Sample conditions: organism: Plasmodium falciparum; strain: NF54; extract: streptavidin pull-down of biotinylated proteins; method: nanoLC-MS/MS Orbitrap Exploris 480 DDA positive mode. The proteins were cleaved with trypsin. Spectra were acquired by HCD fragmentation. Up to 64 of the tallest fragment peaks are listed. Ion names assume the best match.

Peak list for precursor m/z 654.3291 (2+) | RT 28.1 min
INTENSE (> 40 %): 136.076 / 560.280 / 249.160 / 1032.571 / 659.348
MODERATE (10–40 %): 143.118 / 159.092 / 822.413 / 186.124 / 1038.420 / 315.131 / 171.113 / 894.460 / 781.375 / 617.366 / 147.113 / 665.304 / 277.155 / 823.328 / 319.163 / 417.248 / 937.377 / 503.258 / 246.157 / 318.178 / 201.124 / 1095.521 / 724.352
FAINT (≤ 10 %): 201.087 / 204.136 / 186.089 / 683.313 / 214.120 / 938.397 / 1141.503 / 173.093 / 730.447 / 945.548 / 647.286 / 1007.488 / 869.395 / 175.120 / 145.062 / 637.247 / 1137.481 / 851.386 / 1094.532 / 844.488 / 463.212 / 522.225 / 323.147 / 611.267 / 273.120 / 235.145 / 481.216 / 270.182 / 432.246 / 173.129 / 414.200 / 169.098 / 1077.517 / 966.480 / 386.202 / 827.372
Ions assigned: {"147.113": "y1", "204.136": "y2", "319.163": "y3", "432.246": "y4", "724.352": "y6", "781.375": "y7", "894.460": "y8", "201.087": "b2", "315.131": "b3", "414.200": "b4", "186.124": "y2-18", "173.093": "a2", "386.202": "a4", "270.182": "int VLG", "136.076": "immonium Y"}
Best hit: AENVLGYELN(+0.98)GK
Certainty: 95%
Not ruled out: none found
Mods: deamidation on N10; Elemental formula: C57H90N14O21; Calculated monoisotopic mass: 1306.6405 Da; Error: +2.4 ppm; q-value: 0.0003; Neutral mass: 1306.644 Da